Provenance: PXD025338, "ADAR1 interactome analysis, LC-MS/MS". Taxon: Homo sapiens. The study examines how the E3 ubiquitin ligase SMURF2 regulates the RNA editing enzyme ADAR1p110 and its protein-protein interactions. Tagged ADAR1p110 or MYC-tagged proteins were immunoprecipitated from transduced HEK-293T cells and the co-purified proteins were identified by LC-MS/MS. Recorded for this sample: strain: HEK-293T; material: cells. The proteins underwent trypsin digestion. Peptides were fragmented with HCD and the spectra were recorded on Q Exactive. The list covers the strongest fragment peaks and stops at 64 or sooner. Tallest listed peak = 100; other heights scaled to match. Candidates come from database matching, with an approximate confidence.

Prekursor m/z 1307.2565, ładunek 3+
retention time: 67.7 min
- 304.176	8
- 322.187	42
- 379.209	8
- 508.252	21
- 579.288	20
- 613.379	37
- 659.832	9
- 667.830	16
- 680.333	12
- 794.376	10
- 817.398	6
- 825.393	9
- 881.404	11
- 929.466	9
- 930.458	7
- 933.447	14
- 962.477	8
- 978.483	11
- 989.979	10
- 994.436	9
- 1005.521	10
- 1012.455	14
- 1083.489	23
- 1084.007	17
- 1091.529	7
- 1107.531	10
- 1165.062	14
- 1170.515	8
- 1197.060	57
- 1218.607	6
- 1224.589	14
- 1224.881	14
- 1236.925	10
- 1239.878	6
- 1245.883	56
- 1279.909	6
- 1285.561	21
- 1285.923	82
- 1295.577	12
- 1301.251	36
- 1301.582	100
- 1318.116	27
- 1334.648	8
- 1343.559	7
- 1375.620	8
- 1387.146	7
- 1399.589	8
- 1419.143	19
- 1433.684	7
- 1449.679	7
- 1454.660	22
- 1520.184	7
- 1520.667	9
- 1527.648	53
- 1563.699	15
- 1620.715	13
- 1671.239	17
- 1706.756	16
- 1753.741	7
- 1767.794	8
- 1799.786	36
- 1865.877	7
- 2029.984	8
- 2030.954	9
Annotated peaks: y5 at 613.379 | y8 +SM(+15.99)M at 978.483 | y9 +E at 1107.531 | y11 +NL at 1334.648 | y11++ at 667.830 | y12 +D at 1449.679 | y14++ +SL at 825.393 | y16 +SE at 1865.877 | y16++ at 933.447 | y17++ +I at 989.979 | y19++ +GM at 1084.007 | y21++ +PE at 1197.060 | y23++ +NQ at 1318.116 | y24++ +D at 1375.620 | y25++ +S at 1419.143 | y26++ +A at 1454.660 | y27++ +M at 1520.184 | y28++ +S at 1563.699 | y29++ +N at 1620.715 | y30++ +T at 1671.239 | y31++ +A at 1706.756 | y33++ +GE at 1799.786 | y34+++ +H at 1245.883 | b3 +ALH at 322.187 | b4 +G at 379.209 | b5 +E at 508.252 | b6 +A at 579.288 | b7 +T at 680.333 | b8 +N at 794.376 | b9 +S at 881.404 | b10 +M at 1012.455 | b11 +A at 1083.489 | b12 +S at 1170.515 | b13 +D at 1285.561 | b14 +N at 1399.589 | b15 +Q at 1527.648 | b17 +PE at 1753.741 | y21-CH4SO++ at 1165.062 | y25-CH4SO++ at 1387.146 | y33-CH4SO++ at 1767.794 | b3-H2O at 304.176 | b10-H2O at 994.436 | precursor-CH4SO+++ at 1285.923 | precursor-H2O+++ at 1301.251 | precursor-NH3+++ at 1301.582
Ranking: {"ALHGEATNSMASDNQPEGMISESLDNLESM(+15.99)MPNKVR": 0.55, "ALHGEATNSMASDNQPEGMISESLDNLESMM(+15.99)PNKVR": 0.45}
The doubt is over which residue is modified.
Source protein: Double-stranded RNA-specific adenosine deaminase (ADAR, P55265)
Precursor neutral mass: 3918.748 Da